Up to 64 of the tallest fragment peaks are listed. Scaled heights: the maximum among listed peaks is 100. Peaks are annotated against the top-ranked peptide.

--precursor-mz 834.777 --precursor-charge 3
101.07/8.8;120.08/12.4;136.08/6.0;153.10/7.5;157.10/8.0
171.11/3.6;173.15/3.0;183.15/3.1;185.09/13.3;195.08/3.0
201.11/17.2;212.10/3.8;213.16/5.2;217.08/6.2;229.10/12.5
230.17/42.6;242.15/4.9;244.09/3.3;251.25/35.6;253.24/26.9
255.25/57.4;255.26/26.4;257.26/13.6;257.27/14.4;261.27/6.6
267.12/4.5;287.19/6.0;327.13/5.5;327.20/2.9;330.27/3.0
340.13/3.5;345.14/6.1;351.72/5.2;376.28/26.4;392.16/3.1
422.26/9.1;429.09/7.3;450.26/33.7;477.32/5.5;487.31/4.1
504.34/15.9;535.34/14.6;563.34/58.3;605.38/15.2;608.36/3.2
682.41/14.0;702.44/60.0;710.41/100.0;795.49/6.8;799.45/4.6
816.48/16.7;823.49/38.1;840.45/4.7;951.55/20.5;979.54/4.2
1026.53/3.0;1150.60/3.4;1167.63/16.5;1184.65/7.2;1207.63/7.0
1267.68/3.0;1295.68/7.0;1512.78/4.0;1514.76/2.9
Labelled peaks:
m/z 376.28: y1
m/z 504.34: y2
m/z 605.38: y3
m/z 702.44: y4
m/z 351.72: y4²⁺
m/z 816.48: y5
m/z 979.54: y6
m/z 1207.63: y8
m/z 287.19: b1
m/z 450.26: b2
m/z 563.34: b3
m/z 710.41: b4
m/z 823.49: b5
m/z 951.55: b6
m/z 1167.63: b8
m/z 1295.68: b9
m/z 487.31: y2-NH3
m/z 799.45: y5-NH3
m/z 1150.60: b8-NH3
m/z 422.26: a2
m/z 535.34: a3
m/z 682.41: a4
m/z 795.49: a5
m/z 201.11: internal-PM-CO
m/z 212.10: internal-NP
m/z 217.08: internal-TD
m/z 229.10: internal-PM
m/z 242.15: internal-IQ
m/z 244.09: internal-DQ
m/z 327.13: internal-QTD-H2O
m/z 345.14: internal-QTD
m/z 392.16: internal-PMY
m/z 101.07: immonium Q
m/z 120.08: immonium F
m/z 136.08: immonium Y
m/z 230.17: whole tag
Candidates:
- (tmt)-GYIFIQTDQPMYNPTQK(tmt), probability 99%
Mods: a TMT 6/10/11-plex tag on the N-terminus and a TMT 6/10/11-plex tag on K17; Formula: C109[13C]8H178N24[15N]2O32S; Explained intensity: 69%; Precursor neutral mass: 2501.309 Da; Order not shown by the fragments: T7-D8, P10-M11

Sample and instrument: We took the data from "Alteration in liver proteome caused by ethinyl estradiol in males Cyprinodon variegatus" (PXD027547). Biological source: Cyprinodon variegatus. Conditions of this sample: run type: fraction series; material: liver; sex: male; TMT mix: 5 ethinyl estradiol 100 ng/L pools and 5 solvent control (DMSO) pools; time: 7 days exposure. Digestion protease: trypsin. Which instrument? LTQ Orbitrap Elite.